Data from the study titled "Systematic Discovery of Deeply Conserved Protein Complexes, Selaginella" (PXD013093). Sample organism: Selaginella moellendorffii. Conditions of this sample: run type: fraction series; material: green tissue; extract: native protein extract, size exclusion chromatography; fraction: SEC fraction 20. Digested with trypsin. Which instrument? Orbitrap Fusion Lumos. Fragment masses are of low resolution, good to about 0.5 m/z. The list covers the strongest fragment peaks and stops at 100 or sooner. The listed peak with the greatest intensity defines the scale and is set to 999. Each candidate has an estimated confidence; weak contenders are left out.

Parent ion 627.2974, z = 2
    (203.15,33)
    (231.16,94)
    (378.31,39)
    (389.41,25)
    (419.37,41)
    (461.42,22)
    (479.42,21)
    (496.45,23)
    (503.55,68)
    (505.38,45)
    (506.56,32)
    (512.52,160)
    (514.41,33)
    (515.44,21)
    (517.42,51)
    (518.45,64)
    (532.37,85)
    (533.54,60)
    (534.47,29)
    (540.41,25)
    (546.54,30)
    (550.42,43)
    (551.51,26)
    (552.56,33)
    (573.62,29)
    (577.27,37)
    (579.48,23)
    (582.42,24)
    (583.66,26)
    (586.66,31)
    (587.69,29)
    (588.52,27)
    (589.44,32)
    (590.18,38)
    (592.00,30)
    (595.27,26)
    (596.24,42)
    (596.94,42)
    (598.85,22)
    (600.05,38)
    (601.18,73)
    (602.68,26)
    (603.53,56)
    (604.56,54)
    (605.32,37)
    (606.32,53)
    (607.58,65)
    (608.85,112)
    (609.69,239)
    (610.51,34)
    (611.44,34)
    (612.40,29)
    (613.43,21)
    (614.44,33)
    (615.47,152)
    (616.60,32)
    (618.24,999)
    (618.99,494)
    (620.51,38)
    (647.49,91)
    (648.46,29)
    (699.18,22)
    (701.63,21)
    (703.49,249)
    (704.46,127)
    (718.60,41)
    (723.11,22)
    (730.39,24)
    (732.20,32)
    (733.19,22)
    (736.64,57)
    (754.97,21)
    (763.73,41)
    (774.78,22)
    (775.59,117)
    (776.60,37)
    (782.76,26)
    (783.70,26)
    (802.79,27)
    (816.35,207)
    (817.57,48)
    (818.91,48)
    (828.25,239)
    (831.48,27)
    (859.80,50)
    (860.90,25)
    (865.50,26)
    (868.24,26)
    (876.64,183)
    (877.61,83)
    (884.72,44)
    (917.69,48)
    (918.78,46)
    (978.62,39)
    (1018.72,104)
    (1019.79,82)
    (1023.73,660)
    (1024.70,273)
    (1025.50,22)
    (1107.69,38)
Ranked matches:
1. TEFTQEEIEK, probability 99%
Formula: C54H84N12O22; Calculated mass: 1252.5823 Da; Error: -1.6 ppm; Share of listed intensity explained: 40%; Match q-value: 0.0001; Residues the ladder does not order: T1-E2
Peak labels: parent-H2O++ (618.24); y(8) (1023.73); y(8) M+1 (1024.70); y(7) (876.64); y(8)++ (512.52); y(6) (775.59); b(2) (231.16); y(5) (647.49); y(7) M+1 (877.61); y(4) (518.45); b(8) (978.62); b(3) (378.31); b(9) (1107.69); y(6) M+1 (776.60); b(5)-H2O (589.44); y(5) M+1 (648.46); b(7) (865.50); y(3) (389.41); b(4)-H2O (461.42); b(4) (479.42)